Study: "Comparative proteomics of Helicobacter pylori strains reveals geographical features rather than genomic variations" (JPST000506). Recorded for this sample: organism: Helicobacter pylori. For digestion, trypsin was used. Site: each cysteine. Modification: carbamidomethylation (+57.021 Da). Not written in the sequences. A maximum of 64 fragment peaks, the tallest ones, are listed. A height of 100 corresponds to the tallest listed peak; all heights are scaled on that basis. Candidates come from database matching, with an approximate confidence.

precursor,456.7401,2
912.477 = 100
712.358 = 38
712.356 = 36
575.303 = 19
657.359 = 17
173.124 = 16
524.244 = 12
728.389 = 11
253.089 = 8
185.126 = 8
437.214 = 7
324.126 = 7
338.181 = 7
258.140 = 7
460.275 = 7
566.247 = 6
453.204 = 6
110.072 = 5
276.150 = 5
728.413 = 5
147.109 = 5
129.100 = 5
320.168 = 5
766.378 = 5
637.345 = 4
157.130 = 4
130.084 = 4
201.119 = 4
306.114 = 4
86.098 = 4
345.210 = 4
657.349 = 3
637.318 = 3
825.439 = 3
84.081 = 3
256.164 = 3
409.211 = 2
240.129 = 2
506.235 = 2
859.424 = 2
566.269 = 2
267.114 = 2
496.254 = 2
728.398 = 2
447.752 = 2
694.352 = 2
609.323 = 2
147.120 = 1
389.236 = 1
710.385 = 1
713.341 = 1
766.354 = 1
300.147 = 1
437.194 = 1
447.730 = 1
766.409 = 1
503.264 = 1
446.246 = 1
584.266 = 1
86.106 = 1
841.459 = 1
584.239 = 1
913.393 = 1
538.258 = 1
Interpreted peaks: 147.109 -> y1 +K; 276.150 -> y2 +E; 389.236 -> y3 +I; 460.275 -> y4 +A; 575.303 -> y5 +D; 712.358 -> y6 +H; 825.439 -> y7 +L; 201.119 -> b2 +SL; 338.181 -> b3 +H; 453.204 -> b4 +D; 524.244 -> b5 +A; 637.318 -> b6 +I; 766.378 -> b7 +E; 129.100 -> y1-H2O; 130.084 -> y1-NH3; 258.140 -> y2-H2O; 694.352 -> y6-H2O; 320.168 -> b3-H2O; 506.235 -> b5-H2O; 173.124 -> a2; 447.730 -> precursor-H2O++; 912.477 -> precursor; 324.126 -> HDA internal; 437.214 -> LHDA internal; 84.081 -> imm(K-NH3); 86.098 -> imm(L/I); 110.072 -> imm(H)
Best hit: SLHDAIEK (prob. 99%)
Mods: none; Formula: C39H65N11O14; Intensity explained: 65%; Bond coverage: 7 of 7; Measured neutral mass: 911.466 Da; Order not fixed by the main ion series: none
Probably mixed in: ALAPNTPTK/2 at m/z 456.76, with 185.126 -> b2; 256.164 -> b3; 345.210 -> y3; 657.349 -> y6; 728.389 -> y7; 766.409 -> b8